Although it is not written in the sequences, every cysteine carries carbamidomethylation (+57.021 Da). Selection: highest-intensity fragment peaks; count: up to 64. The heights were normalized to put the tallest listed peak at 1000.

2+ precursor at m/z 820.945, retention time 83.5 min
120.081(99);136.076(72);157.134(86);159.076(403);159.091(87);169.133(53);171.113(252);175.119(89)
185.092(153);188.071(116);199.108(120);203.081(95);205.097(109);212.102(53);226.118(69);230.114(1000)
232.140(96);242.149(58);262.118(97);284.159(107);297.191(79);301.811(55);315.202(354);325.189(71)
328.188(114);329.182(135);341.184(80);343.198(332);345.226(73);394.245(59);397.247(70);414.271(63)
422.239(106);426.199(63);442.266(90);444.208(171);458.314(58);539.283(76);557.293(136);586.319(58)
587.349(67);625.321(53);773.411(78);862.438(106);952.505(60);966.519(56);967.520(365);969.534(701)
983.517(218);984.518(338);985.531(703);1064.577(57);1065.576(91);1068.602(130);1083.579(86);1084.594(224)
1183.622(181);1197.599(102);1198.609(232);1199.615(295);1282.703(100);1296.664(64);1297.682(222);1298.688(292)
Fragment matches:
m/z 175.119: y1
m/z 232.140: y2
m/z 345.226: y3
m/z 458.314: y4
m/z 587.349: y5
m/z 773.411: y7
m/z 985.531: y9
m/z 1084.594: y10
m/z 1199.615: y11
m/z 1298.688: y12
m/z 159.076: b2
m/z 230.114: b3
m/z 343.198: b4
m/z 442.266: b5
m/z 557.293: b6
m/z 1296.664: b13
m/z 967.520: y9-H2O
m/z 212.102: b3-H2O
m/z 325.189: b4-H2O
m/z 539.283: b6-H2O
m/z 315.202: a4
m/z 414.271: a5
m/z 171.113: internal LG
m/z 242.149: internal GAI
m/z 328.188: internal IVD
Likeliest peptide: TGAIVDVP[Oxidation]VGEELLGR
Certainty: 65%

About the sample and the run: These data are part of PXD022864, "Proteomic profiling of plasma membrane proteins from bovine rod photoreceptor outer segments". Species listed for the study: Bos taurus and Mus musculus. The protein sample was treated with trypsin for digestion. Mass spectrometer: Q Exactive HF. Fragmentation method: HCD.